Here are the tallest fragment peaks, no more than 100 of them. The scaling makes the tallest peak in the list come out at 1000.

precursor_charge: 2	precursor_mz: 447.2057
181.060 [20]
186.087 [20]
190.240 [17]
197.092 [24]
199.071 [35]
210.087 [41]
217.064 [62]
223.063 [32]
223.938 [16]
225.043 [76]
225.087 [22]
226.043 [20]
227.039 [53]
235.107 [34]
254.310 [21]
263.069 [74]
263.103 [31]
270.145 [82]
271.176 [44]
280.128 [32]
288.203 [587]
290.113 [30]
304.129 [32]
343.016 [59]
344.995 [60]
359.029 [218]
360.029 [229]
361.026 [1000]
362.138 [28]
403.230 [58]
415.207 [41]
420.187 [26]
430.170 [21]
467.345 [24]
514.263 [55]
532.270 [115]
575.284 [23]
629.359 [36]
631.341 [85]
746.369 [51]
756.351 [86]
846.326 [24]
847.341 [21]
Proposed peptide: M[Oxidation]DVEDIR, confident, 99%
Mods: oxidation on M1 | Formula: C35H60N10O15S | Share of listed intensity explained: 32% | Cleavages seen: 5 of 6 | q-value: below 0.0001 | Organism: Chlorobaculum tepidum | Precursor neutral mass: 892.397 Da | Residues the ladder does not order: I6-R7
Annotated peaks: 288.203 y2, 403.230 y3, 532.270 y4, 631.341 y5, 746.369 y6, 263.069 b2, 362.138 b3, 271.176 y2-NH3, 514.263 y4-H2O, 199.071 b2-CH4SO, 415.207 prec-CH4SO 2+

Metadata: Sampled organism(s): Chlorobaculum tepidum TLS. Sample conditions: material: whole cell lysate; time: 40 hours post incubation. The enzyme used for digestion was trypsin. Ions fragmented via HCD.